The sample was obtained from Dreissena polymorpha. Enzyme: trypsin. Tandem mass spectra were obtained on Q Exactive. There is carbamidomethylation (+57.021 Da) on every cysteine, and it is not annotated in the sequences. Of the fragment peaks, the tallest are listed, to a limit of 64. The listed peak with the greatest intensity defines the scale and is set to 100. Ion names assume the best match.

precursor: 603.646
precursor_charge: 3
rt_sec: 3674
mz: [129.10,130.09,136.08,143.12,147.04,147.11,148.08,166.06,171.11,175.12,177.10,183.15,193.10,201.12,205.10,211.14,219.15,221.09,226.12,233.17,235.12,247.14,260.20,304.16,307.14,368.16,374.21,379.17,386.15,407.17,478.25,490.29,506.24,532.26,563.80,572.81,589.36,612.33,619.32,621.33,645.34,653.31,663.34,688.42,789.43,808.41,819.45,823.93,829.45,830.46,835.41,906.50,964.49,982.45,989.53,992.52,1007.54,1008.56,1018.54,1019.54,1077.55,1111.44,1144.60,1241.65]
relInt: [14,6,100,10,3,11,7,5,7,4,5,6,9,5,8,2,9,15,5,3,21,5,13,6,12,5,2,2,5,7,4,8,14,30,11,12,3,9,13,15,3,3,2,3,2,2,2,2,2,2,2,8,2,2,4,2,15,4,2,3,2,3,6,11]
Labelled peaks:
* 129.10 = y1-H2O
* 130.09 = y1-NH3
* 136.08 = imm Y
* 147.11 = y1
* 177.10 = internal GF-CO
* 193.10 = a2
* 201.12 = internal VT
* 205.10 = internal GF
* 219.15 = internal FV-CO
* 221.09 = b2
* 235.12 = internal PH
* 247.14 = internal FV
* 260.20 = y2
* 304.16 = internal GFV
* 368.16 = b3
* 490.29 = y4
* 563.80 = y10-H2O 2+
* 572.81 = y10 2+
* 589.36 = y5
* 612.33 = y11-H2O 2+
* 621.33 = y11 2+
* 653.31 = internal PHTSMV
* 663.34 = y12-NH3 2+
* 688.42 = y6
* 819.45 = y7
* 906.50 = y8
* 989.53 = y9-H2O
* 1007.54 = y9
* 1144.60 = y10
* 1241.65 = y11
ID: YGFVTPHTSMVVTELK
Posterior probability: 99%
Modifications: none
Formula: C83H129N19O24S
Monoisotopic mass: 1807.9179 Da
Matched intensity: 67%
Cleavages seen: 12 of 15
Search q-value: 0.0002
Stretches of unproven order: Y1-G2, V4-T5, T13-E14
Likely co-fragmented peptide: VAPGDHVIPLYIPQCK, charge 3, m/z 602.99; its peaks: b2 171.11, y2 307.14, y4 532.26, y5 645.34, b8 789.43, y8 1018.54